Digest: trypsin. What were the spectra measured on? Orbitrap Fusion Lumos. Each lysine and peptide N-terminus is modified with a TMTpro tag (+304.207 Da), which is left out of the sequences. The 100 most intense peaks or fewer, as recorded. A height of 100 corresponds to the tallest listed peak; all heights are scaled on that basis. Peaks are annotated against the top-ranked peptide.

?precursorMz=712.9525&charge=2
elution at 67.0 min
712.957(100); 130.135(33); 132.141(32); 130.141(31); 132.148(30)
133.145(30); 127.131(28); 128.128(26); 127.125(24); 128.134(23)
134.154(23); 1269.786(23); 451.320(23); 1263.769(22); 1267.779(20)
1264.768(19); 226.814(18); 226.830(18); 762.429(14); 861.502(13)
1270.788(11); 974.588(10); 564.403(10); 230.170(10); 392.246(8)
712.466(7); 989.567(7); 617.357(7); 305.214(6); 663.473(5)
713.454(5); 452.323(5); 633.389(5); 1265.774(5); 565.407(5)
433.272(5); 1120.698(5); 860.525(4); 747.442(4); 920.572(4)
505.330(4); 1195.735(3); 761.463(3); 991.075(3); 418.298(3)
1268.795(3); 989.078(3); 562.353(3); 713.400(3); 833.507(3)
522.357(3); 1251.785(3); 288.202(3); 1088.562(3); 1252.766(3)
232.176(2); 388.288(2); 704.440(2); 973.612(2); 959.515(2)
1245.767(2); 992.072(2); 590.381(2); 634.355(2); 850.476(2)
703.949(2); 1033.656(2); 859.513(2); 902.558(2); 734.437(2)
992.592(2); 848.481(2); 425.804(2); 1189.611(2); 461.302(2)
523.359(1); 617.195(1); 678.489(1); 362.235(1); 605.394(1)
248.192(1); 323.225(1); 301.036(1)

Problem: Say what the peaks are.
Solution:
127.125 reporter
127.131 reporter
128.128 reporter
128.134 reporter
130.135 reporter
130.141 reporter
132.141 reporter
132.148 reporter
133.145 reporter
134.154 reporter
305.214 intact tag
392.246 b1
451.320 y1
452.323 y1 13C
505.330 b2
564.403 y2
565.407 y2 13C
605.394 a3
633.389 b3
663.473 y3
703.949 prec-H2O²⁺
704.440 prec-NH3²⁺
712.957 prec²⁺
713.454 prec²⁺ 13C
734.437 a4
762.429 b4
833.507 a5
861.502 b5
902.558 y5-H2O
920.572 y5
974.588 b6
1033.656 y6

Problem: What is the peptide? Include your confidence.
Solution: SLQEVLK
Certainty: confident, 99%
Another precursor seems to contribute: IKVTEQVDSIEIR, charge 3, m/z 713.43; its peaks: y2 288.202, y5 617.357, y8 959.515, y9 1088.562, y10 1189.611